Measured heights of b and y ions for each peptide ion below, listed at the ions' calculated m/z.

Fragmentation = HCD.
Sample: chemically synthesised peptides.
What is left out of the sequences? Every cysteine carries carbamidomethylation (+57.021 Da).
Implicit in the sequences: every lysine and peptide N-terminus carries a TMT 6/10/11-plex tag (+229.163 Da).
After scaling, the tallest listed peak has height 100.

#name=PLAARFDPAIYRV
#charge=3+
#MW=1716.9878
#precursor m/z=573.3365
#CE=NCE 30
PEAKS
359.716 / 2.0 <y(6)++>
369.745 / 3.0 <b(5)++>
500.793 / 100.0 <b(7)++>
511.344 / 2.0 <b(3)+>
550.335 / 1.0 <y(4)+>
582.381 / 1.0 <b(4)+>
584.837 / 2.0 <b(9)++>
641.379 / 4.0 <b(10)++>
718.425 / 37.0 <y(6)+>
722.911 / 1.0 <b(11)++>

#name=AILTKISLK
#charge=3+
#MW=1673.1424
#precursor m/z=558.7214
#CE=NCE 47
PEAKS
301.207 / 100.0 <b(1)+>
376.276 / 68.0 <y(1)+>
414.291 / 74.0 <b(2)+>
489.360 / 33.0 <y(2)+>
493.344 / 14.0 <b(5)++>
523.871 / 5.0 <y(5)++>
527.375 / 41.0 <b(3)+>
549.886 / 6.0 <b(6)++>
574.394 / 9.0 <y(6)++>
576.392 / 46.0 <y(3)+>
593.402 / 10.0 <b(7)++>
628.423 / 20.0 <b(4)+>
630.936 / 7.0 <y(7)++>
649.944 / 2.0 <b(8)++>
687.478 / 5.0 <y(8)++>
689.476 / 25.0 <y(4)+>
1046.734 / 2.0 <y(5)+>

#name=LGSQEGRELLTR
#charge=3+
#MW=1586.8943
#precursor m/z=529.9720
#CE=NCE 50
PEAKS
175.119 / 100.0 <y(1)+>
276.167 / 24.0 <y(2)+>
343.254 / 33.0 <b(1)+>
389.251 / 21.0 <y(3)+>
400.276 / 47.0 <b(2)+>
422.754 / 8.0 <y(7)++>
479.269 / 20.0 <b(7)++>
487.308 / 41.0 <b(3)+>
502.335 / 27.0 <y(4)+>
543.791 / 11.0 <b(8)++>
615.366 / 20.0 <b(4)+>
623.331 / 2.0 <y(11)++>
631.377 / 20.0 <y(5)+>
744.409 / 8.0 <b(5)+>
801.430 / 8.0 <b(6)+>
957.531 / 4.0 <b(7)+>